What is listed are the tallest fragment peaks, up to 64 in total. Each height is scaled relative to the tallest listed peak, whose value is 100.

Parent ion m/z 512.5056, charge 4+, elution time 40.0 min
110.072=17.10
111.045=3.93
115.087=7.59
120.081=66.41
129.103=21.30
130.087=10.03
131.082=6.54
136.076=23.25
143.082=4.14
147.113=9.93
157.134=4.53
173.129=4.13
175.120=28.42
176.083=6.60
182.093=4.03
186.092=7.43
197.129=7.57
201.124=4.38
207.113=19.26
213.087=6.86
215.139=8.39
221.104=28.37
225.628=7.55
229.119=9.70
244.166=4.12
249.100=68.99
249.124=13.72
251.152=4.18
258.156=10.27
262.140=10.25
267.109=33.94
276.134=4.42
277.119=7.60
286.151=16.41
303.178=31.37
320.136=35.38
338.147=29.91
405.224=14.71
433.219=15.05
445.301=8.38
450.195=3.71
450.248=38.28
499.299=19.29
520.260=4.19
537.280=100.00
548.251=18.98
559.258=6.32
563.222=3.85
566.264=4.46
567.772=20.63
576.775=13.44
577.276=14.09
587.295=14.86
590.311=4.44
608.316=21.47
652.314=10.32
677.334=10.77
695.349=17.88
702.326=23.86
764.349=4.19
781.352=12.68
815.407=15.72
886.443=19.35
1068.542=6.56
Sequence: EHAIDAFRPDLSSASFQR [almost certain, 99%]
PTMs: none; Mass error: +0.7 ppm; Share of listed intensity explained: 62%; Organism: Homo sapiens; Precursor neutral mass: 2045.993 Da
Matched peaks:
110.072  immonium H
120.081  immonium F
173.129  internal-LS-CO
175.120  y1
201.124  internal-LS
213.087  internal-PD
225.628  y3++
229.119  internal-ID
249.100  b2-H2O
267.109  b2
276.134  internal-FQ
286.151  y2-NH3
303.178  y2
320.136  b3-H2O
338.147  b3
433.219  b4-H2O
450.248  y3
537.280  y4
548.251  b5-H2O
566.264  b5
567.772  b10-H2O++
576.775  b10++
577.276  b10++ M+1
590.311  y5-H2O
608.316  y5
677.334  y6-H2O
695.349  y6

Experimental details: The sample was taken from Homo sapiens. The protease used was trypsin. Fragmentation was carried out by HCD.